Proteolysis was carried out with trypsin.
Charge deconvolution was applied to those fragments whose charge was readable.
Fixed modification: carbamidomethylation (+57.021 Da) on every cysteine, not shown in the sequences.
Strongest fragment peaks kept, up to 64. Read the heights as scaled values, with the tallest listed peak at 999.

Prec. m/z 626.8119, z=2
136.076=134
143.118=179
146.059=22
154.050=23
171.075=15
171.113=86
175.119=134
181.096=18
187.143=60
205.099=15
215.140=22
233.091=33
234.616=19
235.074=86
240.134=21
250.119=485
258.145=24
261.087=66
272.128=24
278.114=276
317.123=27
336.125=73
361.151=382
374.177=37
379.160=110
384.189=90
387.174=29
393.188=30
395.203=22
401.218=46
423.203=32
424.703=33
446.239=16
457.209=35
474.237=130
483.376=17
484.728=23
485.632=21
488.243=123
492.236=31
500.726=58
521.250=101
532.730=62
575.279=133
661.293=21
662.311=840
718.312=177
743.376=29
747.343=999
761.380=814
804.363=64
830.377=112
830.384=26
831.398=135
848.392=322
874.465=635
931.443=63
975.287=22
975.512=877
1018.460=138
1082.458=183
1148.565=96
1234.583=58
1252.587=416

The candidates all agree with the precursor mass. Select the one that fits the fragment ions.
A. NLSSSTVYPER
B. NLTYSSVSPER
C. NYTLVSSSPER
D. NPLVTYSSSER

Candidate C, NYTLVSSSPER. Matching the b and y ions to the spectrum gives 2 for A, 5 for B, 10 for C and 1 for D.

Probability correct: 0.99
Marked peaks: 136.076 (Imm-Y), 175.119 (y1), 187.143 (int(TL-CO)), 215.140 (int(TL)), 250.119 (a2), 261.087 (b2-NH3), 278.114 (b2), 361.151 (b3-H2O), 379.160 (b3), 384.189 (y3-NH3), 401.218 (y3), 474.237 (b4-H2O), 488.243 (y4), 575.279 (y5), 662.311 (y6), 743.376 (y7-H2O), 761.380 (y7), 874.465 (y8), 975.512 (y9)